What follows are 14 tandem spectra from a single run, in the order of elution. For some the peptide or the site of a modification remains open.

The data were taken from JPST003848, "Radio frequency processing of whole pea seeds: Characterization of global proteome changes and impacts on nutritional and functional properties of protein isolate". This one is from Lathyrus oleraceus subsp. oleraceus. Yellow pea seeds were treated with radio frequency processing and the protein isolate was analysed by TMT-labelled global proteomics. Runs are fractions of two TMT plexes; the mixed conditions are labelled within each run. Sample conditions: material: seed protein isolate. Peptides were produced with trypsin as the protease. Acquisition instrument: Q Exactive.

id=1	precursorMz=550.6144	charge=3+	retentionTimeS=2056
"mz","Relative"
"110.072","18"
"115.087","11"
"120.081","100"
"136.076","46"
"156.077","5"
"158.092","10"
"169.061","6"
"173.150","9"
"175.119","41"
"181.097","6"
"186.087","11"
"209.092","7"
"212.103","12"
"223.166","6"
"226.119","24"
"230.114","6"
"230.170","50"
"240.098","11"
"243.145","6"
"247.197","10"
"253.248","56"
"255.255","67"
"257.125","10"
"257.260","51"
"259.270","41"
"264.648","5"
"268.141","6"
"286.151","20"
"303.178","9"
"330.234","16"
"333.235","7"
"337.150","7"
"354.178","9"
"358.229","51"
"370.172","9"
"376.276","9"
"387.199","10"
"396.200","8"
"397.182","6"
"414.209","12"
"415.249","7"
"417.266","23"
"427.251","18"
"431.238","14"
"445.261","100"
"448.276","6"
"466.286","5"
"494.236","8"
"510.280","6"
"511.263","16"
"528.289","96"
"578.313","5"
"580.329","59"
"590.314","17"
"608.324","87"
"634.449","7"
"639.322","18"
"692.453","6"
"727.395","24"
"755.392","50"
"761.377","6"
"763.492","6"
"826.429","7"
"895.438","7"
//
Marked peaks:
y1 175.119
y2 303.178
y3 431.238
y4 528.289
y4++ 264.648
y8 895.438
b1 358.229
b2 445.261
b3 608.324
b4 755.392
b5 826.429
y1-NH3 158.092
y2-NH3 286.151
y3-NH3 414.209
y4-H2O 510.280
y4-NH3 511.263
y5-NH3 639.322
b2-H2O 427.251
b3-H2O 590.314
a1 330.234
a2 417.266
a3 580.329
a4 727.395
internal AN[Ammonia-loss] 169.061
internal QP 226.119
internal AN[Ammonia-loss]A 240.098
internal QQ 257.125
internal QPQ 354.178
immonium F 120.081
immonium Y 136.076
whole tag 230.170
Peptide: [TMT6plex]-QSYFAN[Ammonia-loss]AQPQQR (confidence 0.70)

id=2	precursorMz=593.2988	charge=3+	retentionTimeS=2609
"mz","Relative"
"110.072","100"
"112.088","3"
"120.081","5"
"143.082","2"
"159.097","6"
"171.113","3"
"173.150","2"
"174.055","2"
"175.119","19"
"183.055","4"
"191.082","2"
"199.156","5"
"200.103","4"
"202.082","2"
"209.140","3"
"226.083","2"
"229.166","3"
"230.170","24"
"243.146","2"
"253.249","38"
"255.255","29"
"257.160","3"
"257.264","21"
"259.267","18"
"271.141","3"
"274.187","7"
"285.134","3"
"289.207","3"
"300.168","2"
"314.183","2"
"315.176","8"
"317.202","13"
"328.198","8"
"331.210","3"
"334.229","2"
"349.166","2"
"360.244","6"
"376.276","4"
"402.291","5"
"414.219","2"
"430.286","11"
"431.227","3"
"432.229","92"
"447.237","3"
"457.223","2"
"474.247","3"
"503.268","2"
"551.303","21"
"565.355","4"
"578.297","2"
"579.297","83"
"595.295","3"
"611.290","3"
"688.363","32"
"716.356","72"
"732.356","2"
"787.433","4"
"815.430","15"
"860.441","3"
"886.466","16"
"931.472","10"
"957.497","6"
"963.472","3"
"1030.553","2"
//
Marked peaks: none made
Peptide: unassigned

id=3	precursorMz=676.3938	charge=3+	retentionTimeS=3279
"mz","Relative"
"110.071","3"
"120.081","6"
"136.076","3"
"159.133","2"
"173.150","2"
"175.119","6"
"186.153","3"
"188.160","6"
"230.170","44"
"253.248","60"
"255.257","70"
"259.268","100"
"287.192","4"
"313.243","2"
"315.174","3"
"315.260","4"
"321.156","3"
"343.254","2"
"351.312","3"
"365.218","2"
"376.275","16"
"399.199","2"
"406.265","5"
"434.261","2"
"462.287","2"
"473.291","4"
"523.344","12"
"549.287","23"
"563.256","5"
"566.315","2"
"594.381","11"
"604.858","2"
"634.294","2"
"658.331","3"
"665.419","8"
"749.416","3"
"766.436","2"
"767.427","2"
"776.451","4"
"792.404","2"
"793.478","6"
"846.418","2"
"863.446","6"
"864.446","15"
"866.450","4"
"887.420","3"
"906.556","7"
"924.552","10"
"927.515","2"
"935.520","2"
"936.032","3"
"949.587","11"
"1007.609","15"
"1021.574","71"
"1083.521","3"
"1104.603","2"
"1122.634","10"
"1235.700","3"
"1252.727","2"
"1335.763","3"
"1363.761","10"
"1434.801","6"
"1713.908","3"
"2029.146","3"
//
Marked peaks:
y1 175.119
y8 1083.521
y2-NH3 321.156
y4-NH3 563.256
immonium F 120.081
immonium Y 136.076
whole tag 230.170
Peptide: [TMT6plex]-RSK[TMT6plex]IFENLQNYR via the M+1 peak (confidence 0.55)

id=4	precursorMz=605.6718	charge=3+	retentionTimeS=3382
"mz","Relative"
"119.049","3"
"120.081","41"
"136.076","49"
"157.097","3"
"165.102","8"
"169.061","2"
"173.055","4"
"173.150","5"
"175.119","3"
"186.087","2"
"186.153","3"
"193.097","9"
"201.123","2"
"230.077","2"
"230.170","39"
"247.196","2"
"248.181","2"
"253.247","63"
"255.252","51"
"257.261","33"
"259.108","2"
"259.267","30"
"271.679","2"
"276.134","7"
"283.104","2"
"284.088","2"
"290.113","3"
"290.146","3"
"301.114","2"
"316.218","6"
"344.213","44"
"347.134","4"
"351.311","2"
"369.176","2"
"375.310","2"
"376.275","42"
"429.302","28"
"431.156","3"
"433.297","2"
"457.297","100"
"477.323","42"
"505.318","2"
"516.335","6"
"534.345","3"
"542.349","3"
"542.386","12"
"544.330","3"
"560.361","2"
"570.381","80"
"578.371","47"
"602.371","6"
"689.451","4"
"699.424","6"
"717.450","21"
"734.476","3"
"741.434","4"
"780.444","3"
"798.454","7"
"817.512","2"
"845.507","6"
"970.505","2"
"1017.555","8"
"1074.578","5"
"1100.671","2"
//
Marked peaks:
y1 376.275
y2 477.323
y3 578.371
y4 741.434
y5 798.454
y7 970.505
b1 344.213
b2 457.297
b3 570.381
b4 717.450
b5 845.507
b7 1017.555
b8 1074.578
y3-H2O 560.361
y5-H2O 780.444
a1 316.218
a2 429.302
a3 542.386
a4 689.451
a5 817.512
internal GD 173.055
internal QG 186.087
internal GDG 230.077
internal FQ 276.134
internal QGD 301.114
immonium F 120.081
immonium Y 136.076
whole tag 230.170
Peptide: [TMT6plex]-NLIFQGDGYTTK[TMT6plex] (confidence 0.99)
Modifications: a TMT 6/10/11-plex tag on the N-terminus and a TMT 6/10/11-plex tag on K12
Explained intensity: 68%
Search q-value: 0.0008

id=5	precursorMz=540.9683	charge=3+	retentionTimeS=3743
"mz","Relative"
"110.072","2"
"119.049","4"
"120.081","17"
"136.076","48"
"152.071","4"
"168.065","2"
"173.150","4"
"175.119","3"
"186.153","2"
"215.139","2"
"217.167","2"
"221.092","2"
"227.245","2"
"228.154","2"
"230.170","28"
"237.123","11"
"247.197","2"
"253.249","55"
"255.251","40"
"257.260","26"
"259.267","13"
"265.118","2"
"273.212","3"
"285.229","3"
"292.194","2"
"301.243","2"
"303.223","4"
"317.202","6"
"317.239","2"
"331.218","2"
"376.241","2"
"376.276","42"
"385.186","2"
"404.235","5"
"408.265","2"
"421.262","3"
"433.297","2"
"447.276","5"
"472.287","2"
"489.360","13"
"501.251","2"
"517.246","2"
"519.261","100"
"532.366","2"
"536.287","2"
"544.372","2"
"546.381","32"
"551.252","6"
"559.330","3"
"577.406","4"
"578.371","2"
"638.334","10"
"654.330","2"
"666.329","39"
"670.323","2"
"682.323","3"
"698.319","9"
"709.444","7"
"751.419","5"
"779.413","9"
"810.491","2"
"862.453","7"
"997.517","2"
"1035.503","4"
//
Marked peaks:
y1 376.276
y2 489.360
y3 546.381
y4 709.444
b1 317.202
b2 404.235
b3 519.261
b4 666.329
b5 779.413
b3-H2O 501.251
a2 376.241
a4 638.334
a5 751.419
internal YG 221.092
immonium F 120.081
immonium Y 136.076
whole tag 230.170
Peptide: [TMT6plex]-SSDFLMYGIK[TMT6plex] via the M+2 peak (confidence 0.98)
Modifications: a TMT 6/10/11-plex tag on the N-terminus and a TMT 6/10/11-plex tag on K10
Explained intensity: 58%
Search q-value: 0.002

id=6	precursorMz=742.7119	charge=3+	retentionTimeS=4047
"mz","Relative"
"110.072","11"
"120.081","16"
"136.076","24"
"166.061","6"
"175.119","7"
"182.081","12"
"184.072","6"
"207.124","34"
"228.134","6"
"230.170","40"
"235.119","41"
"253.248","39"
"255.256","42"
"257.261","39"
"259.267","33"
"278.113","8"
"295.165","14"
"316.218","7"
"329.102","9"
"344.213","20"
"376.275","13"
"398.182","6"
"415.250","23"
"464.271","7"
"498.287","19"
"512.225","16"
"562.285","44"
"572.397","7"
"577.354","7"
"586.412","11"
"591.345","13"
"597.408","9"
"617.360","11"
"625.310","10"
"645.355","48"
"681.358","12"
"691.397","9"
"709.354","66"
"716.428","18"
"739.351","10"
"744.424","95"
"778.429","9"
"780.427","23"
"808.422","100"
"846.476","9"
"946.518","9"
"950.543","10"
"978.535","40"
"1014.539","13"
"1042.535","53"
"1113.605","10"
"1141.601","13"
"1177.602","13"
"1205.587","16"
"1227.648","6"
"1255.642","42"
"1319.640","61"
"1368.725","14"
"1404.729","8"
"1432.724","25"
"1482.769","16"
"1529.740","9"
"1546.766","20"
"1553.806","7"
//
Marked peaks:
y1 182.081
y2 295.165
b1 344.213
b2 415.250
b3 562.285
b4 709.354
b5 808.422
b7 1042.535
b8 1205.587
b9 1319.640
b10 1432.724
b11 1546.766
b3-CH4SO 498.287
b4-CH4SO 645.355
b5-CH4SO 744.424
b7-CH4SO 978.535
b8-CH4SO 1141.601
b9-CH4SO 1255.642
b10-CH4SO 1368.725
b11-CH4SO 1482.769
b11-NH3 1529.740
b12-CH4SO 1553.806
a1 316.218
a4 681.358
a5 780.427
a7 1014.539
a8 1177.602
a10 1404.729
internal PHY 398.182
internal PHYN 512.225
internal PHYNL 625.310
internal PHYNLN 739.351
immonium H 110.072
immonium F 120.081
immonium Y 136.076
whole tag 230.170
Peptide: [TMT6plex]-NAM[Oxidation]FVPHYNLNANSIIY (confidence 0.99)
Modifications: a TMT 6/10/11-plex tag on the N-terminus and oxidation on M3
Explained intensity: 69%
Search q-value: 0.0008

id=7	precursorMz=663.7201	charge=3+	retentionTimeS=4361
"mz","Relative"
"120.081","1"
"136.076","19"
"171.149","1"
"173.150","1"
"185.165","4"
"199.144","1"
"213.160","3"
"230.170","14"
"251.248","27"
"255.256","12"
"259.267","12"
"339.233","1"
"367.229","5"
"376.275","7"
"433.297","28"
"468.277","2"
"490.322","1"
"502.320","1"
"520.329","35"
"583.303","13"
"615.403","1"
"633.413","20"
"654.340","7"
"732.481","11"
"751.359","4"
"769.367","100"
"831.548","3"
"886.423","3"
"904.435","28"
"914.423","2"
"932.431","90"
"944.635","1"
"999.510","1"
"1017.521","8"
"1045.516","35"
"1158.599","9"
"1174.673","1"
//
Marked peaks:
y1 376.275
y2 433.297
y3 520.329
y4 633.413
y5 732.481
y6 831.548
y7 944.635
b1 367.229
b2 468.277
b3 583.303
b4 654.340
b5 769.367
b6 932.431
b7 1045.516
b8 1158.599
y3-H2O 502.320
y4-H2O 615.403
b5-H2O 751.359
b6-H2O 914.423
a1 339.233
a6 904.435
a7 1017.521
internal VV-CO 171.149
internal LV-CO 185.165
internal VV 199.144
internal LV 213.160
immonium Y 136.076
whole tag 230.170
Peptide: [TMT6plex]-HTDADYILVVLSGK[TMT6plex] (confidence 0.99)
Modifications: a TMT 6/10/11-plex tag on the N-terminus and a TMT 6/10/11-plex tag on K14
Explained intensity: 88%
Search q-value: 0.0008

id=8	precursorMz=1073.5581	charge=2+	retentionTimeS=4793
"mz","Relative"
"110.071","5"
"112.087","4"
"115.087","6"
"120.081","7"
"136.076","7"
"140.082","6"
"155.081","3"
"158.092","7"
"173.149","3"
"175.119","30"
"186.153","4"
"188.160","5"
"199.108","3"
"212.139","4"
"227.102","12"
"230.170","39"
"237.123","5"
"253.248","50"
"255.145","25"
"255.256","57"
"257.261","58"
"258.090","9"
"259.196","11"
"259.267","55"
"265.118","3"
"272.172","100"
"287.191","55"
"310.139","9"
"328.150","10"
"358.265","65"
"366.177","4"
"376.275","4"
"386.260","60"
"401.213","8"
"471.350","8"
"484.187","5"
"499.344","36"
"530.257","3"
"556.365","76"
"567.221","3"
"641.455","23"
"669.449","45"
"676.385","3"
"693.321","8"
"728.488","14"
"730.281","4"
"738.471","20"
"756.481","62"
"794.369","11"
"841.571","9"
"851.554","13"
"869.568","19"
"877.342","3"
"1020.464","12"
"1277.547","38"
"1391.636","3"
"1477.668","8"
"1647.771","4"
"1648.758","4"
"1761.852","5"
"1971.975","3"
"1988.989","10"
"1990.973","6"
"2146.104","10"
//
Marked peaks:
y1 175.119
y2 272.172
y3 401.213
y4 530.257
y5 693.321
y6 794.369
y8 1020.464
y11 1277.547
y13 1477.668
y15 1647.771
b1 287.191
b2 386.260
b3 499.344
b4 556.365
b5 669.449
b6 756.481
b7 869.568
y1-NH3 158.092
y2-NH3 255.145
b6-H2O 738.471
b7-H2O 851.554
a1 259.196
a2 358.265
a3 471.350
a5 641.455
a6 728.488
a7 841.571
precursor 2146.104
internal PG 155.081
internal PE-CO 199.108
internal PE 227.102
internal TY-CO 237.123
internal PGC 258.090
internal TY 265.118
internal PET-H2O 310.139
internal PET 328.150
internal PGCPE 484.187
immonium R-NH3 112.087
immonium Y 136.076
whole tag 230.170
Peptide: [+229.1629]-GVLGLSLPGCPETYEEPR (confidence 0.90)

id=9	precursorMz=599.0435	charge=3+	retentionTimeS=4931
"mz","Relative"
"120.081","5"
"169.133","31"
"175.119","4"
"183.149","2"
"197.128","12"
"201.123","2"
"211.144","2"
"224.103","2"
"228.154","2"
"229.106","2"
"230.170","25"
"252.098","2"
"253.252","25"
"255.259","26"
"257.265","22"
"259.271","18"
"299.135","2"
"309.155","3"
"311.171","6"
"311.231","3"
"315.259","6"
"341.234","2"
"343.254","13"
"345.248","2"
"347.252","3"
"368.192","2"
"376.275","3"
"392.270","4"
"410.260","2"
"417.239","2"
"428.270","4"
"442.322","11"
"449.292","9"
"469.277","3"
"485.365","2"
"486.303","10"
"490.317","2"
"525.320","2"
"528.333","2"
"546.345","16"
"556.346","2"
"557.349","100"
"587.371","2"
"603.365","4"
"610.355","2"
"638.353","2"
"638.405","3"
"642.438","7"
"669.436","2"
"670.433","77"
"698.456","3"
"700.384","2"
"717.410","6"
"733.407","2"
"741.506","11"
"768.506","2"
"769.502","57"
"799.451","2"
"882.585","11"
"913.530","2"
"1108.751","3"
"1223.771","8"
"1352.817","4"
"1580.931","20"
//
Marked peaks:
y1 376.275
y3 546.345
y4 603.365
y5 717.410
y7 913.530
b1 343.254
b2 442.322
b3 557.349
b4 670.433
b5 769.502
b6 882.585
y3-H2O 528.333
y5-NH3 700.384
y6-NH3 799.451
a1 315.259
a4 642.438
a5 741.506
internal PV-CO 169.133
internal IP-CO 183.149
internal PV 197.128
internal IP 211.144
internal PVN 311.171
internal PVNG 368.192
whole tag 230.170
Peptide: [TMT6plex]-LVDLVIPVNGP[Oxidation]GK[TMT6plex] (confidence 0.40)

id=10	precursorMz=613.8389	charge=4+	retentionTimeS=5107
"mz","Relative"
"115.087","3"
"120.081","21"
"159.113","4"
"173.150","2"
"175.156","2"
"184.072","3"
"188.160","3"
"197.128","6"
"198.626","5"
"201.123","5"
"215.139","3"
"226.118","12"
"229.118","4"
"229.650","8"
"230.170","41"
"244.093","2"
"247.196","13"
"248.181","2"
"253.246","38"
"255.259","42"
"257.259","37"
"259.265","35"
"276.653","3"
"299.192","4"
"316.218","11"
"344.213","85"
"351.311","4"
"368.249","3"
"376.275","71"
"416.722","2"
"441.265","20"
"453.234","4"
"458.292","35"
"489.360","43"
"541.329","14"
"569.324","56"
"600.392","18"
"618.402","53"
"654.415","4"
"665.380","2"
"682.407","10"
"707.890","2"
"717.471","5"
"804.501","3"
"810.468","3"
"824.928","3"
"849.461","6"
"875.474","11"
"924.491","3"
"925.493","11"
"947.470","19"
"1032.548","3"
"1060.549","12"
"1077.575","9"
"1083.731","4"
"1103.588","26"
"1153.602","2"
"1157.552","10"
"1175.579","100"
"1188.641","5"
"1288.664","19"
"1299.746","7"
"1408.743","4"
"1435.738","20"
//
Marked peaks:
y1 376.275
y2 489.360
y3 618.402
y4 717.471
y5 804.501
b1 344.213
b2 441.265
b3 569.324
b4 682.407
b5 810.468
b6 947.470
b7 1060.549
b8 1175.579
b9 1288.664
b10 1435.738
y3-H2O 600.392
b4-NH3 665.380
a1 316.218
a3 541.329
a4 654.415
internal LD-CO 201.123
internal PQ 226.118
internal LD 229.118
immonium F 120.081
whole tag 230.170
Peptide: [TMT6plex]-NPQLQDLDIFVNSVEIK[TMT6plex] and a sodium ion in place of a proton (+21.982 Da), position not fixed by the fragments (confidence 0.90)

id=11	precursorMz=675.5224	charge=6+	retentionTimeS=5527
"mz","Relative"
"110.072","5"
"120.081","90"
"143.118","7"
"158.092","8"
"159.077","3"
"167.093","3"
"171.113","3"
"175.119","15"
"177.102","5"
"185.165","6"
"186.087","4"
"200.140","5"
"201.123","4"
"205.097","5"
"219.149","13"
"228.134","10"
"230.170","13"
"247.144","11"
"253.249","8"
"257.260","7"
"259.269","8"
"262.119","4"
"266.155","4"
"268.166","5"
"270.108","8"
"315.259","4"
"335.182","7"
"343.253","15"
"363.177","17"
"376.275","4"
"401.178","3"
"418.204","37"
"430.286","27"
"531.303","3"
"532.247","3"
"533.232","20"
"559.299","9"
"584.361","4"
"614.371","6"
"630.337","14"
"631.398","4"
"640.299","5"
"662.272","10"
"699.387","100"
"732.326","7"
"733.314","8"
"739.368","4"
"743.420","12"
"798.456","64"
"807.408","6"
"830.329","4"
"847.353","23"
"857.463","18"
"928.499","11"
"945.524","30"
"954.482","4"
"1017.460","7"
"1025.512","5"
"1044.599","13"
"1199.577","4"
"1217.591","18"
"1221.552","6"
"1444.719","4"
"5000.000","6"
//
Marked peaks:
y1 175.119
y3 418.204
y4 533.232
y5 662.272
y6 733.314
y7 847.353
y9 1017.460
y11 1221.552
b1 343.253
b2 430.286
b4 584.361
b5 699.387
b6 798.456
b7 945.524
b8 1044.599
y1-NH3 158.092
y3-NH3 401.178
y7-NH3 830.329
a1 315.259
internal VA-CO 143.118
internal AS 159.077
internal VA 171.113
internal GF-CO 177.102
internal NA 186.087
internal IN-CO 200.140
internal GF 205.097
internal VF-CO 219.149
internal IN 228.134
internal VF 247.144
internal GFG 262.119
internal PVA 268.166
internal PGD 270.108
internal PAGH 363.177
internal PAGHPV 559.299
immonium H 110.072
immonium F 120.081
whole tag 230.170
Peptide: [TMT6plex]-LSPGDVFVIPAGHPVAINASSDLNLIGFGINAEN[Deamidated]NER (confidence 0.90)
Modifications: a TMT 6/10/11-plex tag on the N-terminus and deamidation on N34
Explained intensity: 77%
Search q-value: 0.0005

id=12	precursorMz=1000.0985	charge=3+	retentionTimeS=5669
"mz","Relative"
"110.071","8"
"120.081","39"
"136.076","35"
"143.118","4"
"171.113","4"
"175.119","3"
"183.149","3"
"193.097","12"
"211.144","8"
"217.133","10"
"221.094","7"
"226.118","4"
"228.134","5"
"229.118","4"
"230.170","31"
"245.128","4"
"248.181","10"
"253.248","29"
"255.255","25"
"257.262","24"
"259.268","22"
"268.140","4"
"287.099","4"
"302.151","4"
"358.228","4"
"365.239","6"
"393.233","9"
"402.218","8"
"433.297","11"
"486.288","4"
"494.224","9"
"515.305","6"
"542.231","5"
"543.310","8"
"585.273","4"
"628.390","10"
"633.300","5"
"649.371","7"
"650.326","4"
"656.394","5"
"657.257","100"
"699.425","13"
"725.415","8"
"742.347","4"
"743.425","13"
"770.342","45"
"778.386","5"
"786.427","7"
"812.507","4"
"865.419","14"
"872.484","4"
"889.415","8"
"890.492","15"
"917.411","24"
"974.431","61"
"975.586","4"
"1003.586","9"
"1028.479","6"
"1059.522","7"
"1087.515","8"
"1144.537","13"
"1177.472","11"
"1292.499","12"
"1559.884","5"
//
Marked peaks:
y5 494.224
y6 650.326
y7 778.386
y8 865.419
y9 1028.479
y10 1177.472
y11 1292.499
b1 393.233
b2 542.231
b3 657.257
b4 770.342
b5 917.411
b6 974.431
b7 1087.515
b8 1144.537
y6-NH3 633.300
a1 365.239
a4 742.347
a5 889.415
a7 1059.522
internal GI-CO 143.118
internal GI 171.113
internal GY-CO 193.097
internal PF-CO 217.133
internal GY 221.094
internal NL 228.134
internal DI 229.118
internal PF 245.128
internal GDN 287.099
internal PFG 302.151
immonium F 120.081
immonium Y 136.076
whole tag 230.170
Peptide: [+229.1629]-YC[+45.9877]DIFGIGYGDNLDC[+45.9877]YSQRPFGSS (confidence 0.90)

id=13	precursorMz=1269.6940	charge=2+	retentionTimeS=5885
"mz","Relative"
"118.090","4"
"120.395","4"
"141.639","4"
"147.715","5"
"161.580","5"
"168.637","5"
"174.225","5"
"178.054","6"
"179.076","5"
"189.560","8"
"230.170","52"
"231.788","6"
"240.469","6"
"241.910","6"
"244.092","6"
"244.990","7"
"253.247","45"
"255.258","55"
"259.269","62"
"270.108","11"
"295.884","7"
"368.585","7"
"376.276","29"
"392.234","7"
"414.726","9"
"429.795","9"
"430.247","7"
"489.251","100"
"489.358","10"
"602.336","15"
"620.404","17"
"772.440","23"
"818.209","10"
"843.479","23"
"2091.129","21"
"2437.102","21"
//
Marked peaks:
y1 376.276
y2 489.358
y3 620.404
b3 489.251
b4 602.336
b6 772.440
b7 843.479
whole tag 230.170
Peptide: [TMT6plex]-GSDILGAVTETVSDIGSSMIK[TMT6plex] (confidence 0.90)
Modifications: a TMT 6/10/11-plex tag on the N-terminus and a TMT 6/10/11-plex tag on K21
Explained intensity: 43%
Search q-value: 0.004

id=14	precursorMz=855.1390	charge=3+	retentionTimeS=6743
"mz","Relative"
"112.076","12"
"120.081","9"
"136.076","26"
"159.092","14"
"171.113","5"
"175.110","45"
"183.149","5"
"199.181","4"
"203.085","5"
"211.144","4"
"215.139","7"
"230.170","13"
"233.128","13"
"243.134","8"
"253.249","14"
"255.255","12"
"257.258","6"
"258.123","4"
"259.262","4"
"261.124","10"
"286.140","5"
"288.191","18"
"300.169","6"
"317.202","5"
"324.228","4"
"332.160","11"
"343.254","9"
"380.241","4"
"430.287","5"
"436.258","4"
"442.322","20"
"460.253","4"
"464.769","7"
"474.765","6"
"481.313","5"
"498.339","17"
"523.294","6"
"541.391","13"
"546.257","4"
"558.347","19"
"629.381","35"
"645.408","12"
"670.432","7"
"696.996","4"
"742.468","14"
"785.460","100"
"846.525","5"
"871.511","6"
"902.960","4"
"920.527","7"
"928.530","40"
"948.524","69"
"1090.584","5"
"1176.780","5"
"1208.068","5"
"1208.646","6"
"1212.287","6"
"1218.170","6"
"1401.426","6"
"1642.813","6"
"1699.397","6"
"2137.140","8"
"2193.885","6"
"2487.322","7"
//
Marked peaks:
y4 498.339
y5 645.408
b1 317.202
b2 430.287
b3 558.347
b4 629.381
b5 742.468
b6 871.511
b7 928.530
y4-NH3 481.313
internal EGV 286.140
internal PLL 324.228
immonium F 120.081
whole tag 230.170
Peptide: [TMT6plex]-SIQALEGVAMELEDSLFPLLR via the M+3 peak (confidence 0.90)
Modifications: a TMT 6/10/11-plex tag on the N-terminus
Explained intensity: 24%
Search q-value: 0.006